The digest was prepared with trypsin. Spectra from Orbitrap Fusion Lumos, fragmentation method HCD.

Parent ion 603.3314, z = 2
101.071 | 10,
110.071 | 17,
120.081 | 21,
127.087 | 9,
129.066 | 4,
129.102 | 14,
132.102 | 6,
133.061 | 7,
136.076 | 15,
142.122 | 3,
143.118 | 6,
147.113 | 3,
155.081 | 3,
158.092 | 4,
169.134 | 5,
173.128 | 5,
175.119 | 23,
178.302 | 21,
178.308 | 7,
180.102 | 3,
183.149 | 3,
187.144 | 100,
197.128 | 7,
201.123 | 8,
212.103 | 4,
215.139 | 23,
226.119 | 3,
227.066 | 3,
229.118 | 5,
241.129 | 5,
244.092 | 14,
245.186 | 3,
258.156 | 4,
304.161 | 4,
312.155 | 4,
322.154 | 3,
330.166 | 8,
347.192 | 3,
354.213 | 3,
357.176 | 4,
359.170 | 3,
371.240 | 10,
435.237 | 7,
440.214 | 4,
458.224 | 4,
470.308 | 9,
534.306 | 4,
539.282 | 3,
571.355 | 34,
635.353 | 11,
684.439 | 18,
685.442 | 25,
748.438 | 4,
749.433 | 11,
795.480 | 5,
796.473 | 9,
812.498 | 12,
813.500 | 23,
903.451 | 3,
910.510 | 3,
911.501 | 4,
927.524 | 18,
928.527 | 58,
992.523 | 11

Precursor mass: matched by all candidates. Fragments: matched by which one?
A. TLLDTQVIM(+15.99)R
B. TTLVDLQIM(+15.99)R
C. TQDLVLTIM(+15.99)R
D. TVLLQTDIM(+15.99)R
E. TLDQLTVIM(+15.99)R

Final answer: E, TLDQLTVIM(+15.99)R.

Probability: 0.99
Annotation: 101.07 imm Q, 158.09 y1-NH3, 175.12 y1, 187.14 a2, 197.13 b2-H2O, 215.14 b2, 258.16 y2-CH4SO, 312.16 b3-H2O, 322.15 y2, 330.17 b3, 357.18 LDQ internal, 371.24 y3-CH4SO, 435.24 y3, 440.21 b4-H2O, 458.22 b4, 470.31 y4-CH4SO, 534.31 y4, 571.36 y5-CH4SO, 635.35 y5, 684.44 y6-CH4SO, 748.44 y6, 812.50 y7-CH4SO, 927.52 y8-CH4SO